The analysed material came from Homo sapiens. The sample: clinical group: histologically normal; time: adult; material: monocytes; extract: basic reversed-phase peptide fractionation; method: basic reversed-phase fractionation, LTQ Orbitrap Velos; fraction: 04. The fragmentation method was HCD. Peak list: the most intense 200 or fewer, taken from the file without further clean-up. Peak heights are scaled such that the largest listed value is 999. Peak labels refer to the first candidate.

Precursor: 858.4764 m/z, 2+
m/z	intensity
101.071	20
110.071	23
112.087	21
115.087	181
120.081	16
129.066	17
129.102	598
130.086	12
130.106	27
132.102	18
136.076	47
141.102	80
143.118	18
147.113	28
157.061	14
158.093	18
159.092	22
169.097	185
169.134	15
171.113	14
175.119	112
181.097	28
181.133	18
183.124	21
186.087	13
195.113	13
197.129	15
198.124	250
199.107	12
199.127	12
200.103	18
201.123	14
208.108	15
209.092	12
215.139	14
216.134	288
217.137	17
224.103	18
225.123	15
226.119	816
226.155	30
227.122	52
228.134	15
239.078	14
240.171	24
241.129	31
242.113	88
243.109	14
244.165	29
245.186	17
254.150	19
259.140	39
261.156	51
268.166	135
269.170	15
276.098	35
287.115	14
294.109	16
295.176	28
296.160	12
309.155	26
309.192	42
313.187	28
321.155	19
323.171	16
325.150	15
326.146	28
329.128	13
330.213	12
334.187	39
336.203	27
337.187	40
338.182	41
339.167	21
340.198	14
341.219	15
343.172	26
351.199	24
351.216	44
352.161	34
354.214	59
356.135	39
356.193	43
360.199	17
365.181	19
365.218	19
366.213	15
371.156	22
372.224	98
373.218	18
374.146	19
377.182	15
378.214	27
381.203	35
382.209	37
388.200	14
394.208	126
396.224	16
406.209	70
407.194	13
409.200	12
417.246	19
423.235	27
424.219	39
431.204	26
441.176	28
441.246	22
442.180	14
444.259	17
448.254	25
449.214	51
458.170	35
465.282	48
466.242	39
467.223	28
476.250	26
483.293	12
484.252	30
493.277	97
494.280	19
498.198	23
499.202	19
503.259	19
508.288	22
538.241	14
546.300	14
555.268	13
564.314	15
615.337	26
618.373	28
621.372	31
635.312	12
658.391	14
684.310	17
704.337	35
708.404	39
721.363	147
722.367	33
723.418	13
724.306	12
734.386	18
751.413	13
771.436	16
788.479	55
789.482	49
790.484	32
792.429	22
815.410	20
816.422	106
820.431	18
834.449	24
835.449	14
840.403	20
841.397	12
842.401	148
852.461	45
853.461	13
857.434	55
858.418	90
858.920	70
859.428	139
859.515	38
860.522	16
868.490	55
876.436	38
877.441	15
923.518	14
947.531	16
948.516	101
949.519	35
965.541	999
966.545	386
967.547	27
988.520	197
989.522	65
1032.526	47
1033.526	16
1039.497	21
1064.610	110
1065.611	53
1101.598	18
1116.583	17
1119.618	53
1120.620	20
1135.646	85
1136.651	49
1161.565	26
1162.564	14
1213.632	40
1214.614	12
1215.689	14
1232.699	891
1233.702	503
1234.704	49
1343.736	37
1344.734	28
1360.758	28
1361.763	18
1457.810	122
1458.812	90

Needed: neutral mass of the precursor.
From (m/z − 1.00728) × 2 we get 1714.938 Da.

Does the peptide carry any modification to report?
Yes, it is modified: carbamylation on the N-terminus.

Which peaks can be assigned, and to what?
- 132.102: y1+
- 245.186: y2+
- 615.337: y6+
- 771.436: y7+
- 868.490: y8+
- 965.541: y9+
- 1064.610: y10+
- 1135.646: y11+
- 1232.699: y12+
- 1360.758: y13+
- 1457.810: y14+
- 259.140: b2+
- 356.193: b3+
- 484.252: b4+
- 751.413: b7+
- 947.531: y9-H2O+
- 948.516: y9-NH3+
- 1343.736: y13-NH3+
- 241.129: b2-H2O+
- 242.113: b2-NH3+
- 338.182: b3-H2O+
- 339.167: b3-NH3+
- 466.242: b4-H2O+
- 467.223: b4-NH3+
- 635.312: b6-NH3+
- 734.386: b7-NH3+
- 723.418: a7+
- 268.166: internal PAV
- 323.171: internal PQP
- 351.216: internal PPR
- 354.214: internal KPQ
- 365.218: internal PAVP
- 371.156: internal PSAD
- 394.208: internal PQPA
- 396.224: internal QPAV
- 493.277: internal PQPAV
- 618.373: internal PAVPPR
- 101.071: Q immonium
- 112.087: R-NH3 immonium
- 269.170: internal PAV isotope
- 494.280: internal PQPAV isotope
- 949.519: y9-NH3+ isotope
- 966.545: y9+ isotope
- 967.547: y9+ 2nd isotope
- 1065.611: y10+ isotope
- 1136.651: y11+ isotope
- 1233.702: y12+ isotope
- 1234.704: y12+ 2nd isotope
- 1344.734: y13-NH3+ isotope
- 1361.763: y13+ isotope
- 1458.812: y14+ isotope

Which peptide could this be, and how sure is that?
1. [Carbamyl]-SKPQPAVPPRPSADLI (confidence 99%)

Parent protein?
Putative neutrophil cytosol factor 1B (NCF1B, A6NI72), residues 360 to 375; it is shared, with other genes numbering 2.

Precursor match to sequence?
The m/z calculates to 858.4756, so the error is +0.9 ppm.

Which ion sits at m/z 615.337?
It is y6+ at m/z 615.337: the last 6 residues (PSADLI), charge 1+.

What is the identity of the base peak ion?
m/z 965.541, ion y9+, the last 9 residues (PPRPSADLI), charge 1+.